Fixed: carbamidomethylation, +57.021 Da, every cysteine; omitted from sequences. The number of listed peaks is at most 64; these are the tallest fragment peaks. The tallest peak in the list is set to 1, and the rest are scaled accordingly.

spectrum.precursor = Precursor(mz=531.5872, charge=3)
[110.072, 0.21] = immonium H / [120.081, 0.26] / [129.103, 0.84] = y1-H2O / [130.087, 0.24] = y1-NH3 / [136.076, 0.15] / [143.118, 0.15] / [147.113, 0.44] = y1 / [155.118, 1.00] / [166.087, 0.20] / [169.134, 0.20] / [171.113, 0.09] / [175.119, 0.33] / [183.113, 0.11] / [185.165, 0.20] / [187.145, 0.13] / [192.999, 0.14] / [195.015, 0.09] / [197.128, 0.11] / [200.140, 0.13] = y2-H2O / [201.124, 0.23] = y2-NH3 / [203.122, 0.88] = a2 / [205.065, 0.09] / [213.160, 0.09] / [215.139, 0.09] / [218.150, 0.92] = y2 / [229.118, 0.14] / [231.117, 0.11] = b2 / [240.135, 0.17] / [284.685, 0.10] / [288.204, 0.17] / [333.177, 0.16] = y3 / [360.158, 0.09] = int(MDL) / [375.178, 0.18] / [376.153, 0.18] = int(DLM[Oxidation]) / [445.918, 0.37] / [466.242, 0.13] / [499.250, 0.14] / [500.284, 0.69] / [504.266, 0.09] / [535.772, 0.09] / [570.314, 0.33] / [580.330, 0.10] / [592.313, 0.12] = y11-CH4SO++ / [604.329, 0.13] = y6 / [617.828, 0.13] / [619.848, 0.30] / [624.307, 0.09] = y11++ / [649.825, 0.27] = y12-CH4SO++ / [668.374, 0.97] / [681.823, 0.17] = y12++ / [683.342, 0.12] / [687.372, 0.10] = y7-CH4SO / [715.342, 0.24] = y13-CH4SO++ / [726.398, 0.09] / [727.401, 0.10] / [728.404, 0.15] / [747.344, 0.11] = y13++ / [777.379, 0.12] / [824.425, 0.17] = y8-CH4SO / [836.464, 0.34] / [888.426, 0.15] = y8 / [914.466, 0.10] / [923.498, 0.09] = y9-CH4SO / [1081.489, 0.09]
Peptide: VMDLM[Oxidation]VHM[Oxidation]ATVDAK
Est. probability: 99%
Mods: oxidation on M5 and oxidation on M8; Matched intensity: 41%; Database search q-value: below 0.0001; Protein: Glyceraldehyde-3-phosphate dehydrogenase (GAP, D7FSU9); Location: 367-380; Taxon: Ectocarpus siliculosus; Observed mass: 1591.740 Da; Order taken from the database: L4-V6, H7-M8, A9-V11

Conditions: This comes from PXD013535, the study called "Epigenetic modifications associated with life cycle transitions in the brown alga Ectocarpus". Organism of origin: Ectocarpus siliculosus. Sample details: strain: Ec32; material: histones from isolated nuclei; extract: acid-extracted histones, SDS-PAGE gel band, protease digest. Cleavage enzyme: trypsin. Spectra from Q Exactive HF-X, fragmentation method HCD.